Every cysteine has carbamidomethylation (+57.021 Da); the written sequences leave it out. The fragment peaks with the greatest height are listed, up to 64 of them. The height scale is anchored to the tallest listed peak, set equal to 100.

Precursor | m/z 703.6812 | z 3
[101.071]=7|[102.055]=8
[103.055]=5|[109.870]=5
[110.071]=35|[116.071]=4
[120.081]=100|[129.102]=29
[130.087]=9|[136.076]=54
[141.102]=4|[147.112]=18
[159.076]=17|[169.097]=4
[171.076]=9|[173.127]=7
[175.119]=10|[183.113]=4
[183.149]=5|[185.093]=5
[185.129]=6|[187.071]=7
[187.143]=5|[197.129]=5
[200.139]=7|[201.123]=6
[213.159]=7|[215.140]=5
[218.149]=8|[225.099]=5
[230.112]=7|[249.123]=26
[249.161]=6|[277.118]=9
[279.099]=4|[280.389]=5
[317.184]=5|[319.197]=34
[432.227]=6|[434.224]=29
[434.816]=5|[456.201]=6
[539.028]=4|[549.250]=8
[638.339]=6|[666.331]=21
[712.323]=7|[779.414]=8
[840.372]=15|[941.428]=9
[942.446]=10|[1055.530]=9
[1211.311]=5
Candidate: FEPIHGNFLLTGAYDN[Deamidated]TAK
ID confidence: 99%
Modifications: deamidation on N16
Bond coverage: 10 of 18
Protein: U4/U6 small nuclear ribonucleoprotein Prp4 (PRPF4, O43172)
Position in protein: 457-475
Order taken from the database: F1-E2, P3-F8, G12-Y14
Peak identities: 120.08 = immonium F, 136.08 = immonium Y, 110.07 = immonium H, 319.20 = y3, 434.22 = y4, 129.10 = y1-H2O, 249.12 = a2, 666.33 = internal PIHGNF, 147.11 = y1, 159.08 = internal TG, 840.37 = y8, 942.45 = b8, 1055.53 = b9, 277.12 = b2, 130.09 = y1-NH3, 941.43 = y9, 102.06 = immonium E, 218.15 = y2, 549.25 = y5, 200.14 = y2-H2O, 230.11 = internal TGA, 432.23 = internal GNFL, 201.12 = y2-NH3, 456.20 = internal HGNF, 215.14 = internal LT, 187.14 = internal LT-CO, 197.13 = internal LT-H2O, 279.10 = internal YD

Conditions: Taxon: Homo sapiens. Conditions of this sample: strain: primary human umbilical vein endothelial cells (HUVEC); material: cells; extract: nuclear protein fraction; treatment: untreated control; method: Q Exactive, data-dependent label-free. Proteins were subjected to digestion with trypsin. MS2 fragmentation method: HCD.